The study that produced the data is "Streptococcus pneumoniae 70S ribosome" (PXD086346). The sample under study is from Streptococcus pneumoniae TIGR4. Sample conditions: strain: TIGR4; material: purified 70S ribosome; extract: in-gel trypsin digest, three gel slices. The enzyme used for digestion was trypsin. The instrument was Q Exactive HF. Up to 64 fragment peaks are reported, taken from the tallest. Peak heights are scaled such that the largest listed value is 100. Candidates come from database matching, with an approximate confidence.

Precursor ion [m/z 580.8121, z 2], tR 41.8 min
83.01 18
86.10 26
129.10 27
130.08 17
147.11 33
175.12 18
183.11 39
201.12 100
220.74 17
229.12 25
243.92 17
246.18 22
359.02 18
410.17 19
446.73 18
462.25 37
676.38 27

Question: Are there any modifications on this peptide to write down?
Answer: No, none to report.

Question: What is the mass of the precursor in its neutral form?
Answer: 1159.610 Da, which is the difference m/z − 1.00728 multiplied by 2.

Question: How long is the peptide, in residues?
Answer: The peptide has 11 residues.

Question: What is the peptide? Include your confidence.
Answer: EVAGQTLSEVK
Probability correct: 0.99

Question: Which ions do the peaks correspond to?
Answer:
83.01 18 unknown
86.10 26 Imm-L/I
129.10 27 unknown
130.08 17 y1-NH3
147.11 33 y1
175.12 18 unknown
183.11 39 unknown
201.12 100 a2
220.74 17 unknown
229.12 25 b2
243.92 17 unknown
246.18 22 y2
359.02 18 unknown
410.17 19 unknown
446.73 18 unknown
462.25 37 y4
676.38 27 y6

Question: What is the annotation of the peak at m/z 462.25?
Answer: Ion y4 is the peak at m/z 462.25: the last 4 residues (SEVK), charge 1+.